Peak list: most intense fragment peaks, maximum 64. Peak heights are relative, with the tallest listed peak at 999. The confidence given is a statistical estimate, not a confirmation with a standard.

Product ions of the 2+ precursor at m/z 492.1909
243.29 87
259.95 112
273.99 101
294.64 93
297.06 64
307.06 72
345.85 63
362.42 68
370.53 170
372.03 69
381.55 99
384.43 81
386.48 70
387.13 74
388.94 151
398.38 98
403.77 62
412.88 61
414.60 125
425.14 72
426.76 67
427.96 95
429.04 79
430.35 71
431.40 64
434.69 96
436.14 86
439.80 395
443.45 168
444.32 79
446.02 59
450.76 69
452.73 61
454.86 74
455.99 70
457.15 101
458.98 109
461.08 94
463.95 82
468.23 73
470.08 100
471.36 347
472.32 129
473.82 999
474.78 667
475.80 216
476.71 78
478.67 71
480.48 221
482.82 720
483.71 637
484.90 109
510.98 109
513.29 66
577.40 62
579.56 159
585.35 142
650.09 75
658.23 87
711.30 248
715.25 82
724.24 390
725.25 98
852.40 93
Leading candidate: MQC[+57.0215]QEC[+57.0215]K
Assignment confidence: medium
Precursor neutral mass: 982.367 Da
Identified fragments: 259.95 b2 | 307.06 y2 | 426.76 y6^2 | 436.14 y3 | 482.82 parent-H2O^2 | 724.24 y5 | 725.25 y5 isotope | 852.40 y6

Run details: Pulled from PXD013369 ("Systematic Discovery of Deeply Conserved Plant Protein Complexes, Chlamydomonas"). Origin (species): Chlamydomonas reinhardtii. Recorded for this sample: run type: fraction series; strain: UTEX 2337 (cell wall-less); material: whole cells; extract: nuclear extract (CelLytic PN kit); method: size exclusion fractionation (BioSep-SEC-s4000), Orbitrap Fusion; fraction: 14. Proteolytic enzyme: trypsin. The fragment scans are low resolution (about ±0.5 m/z).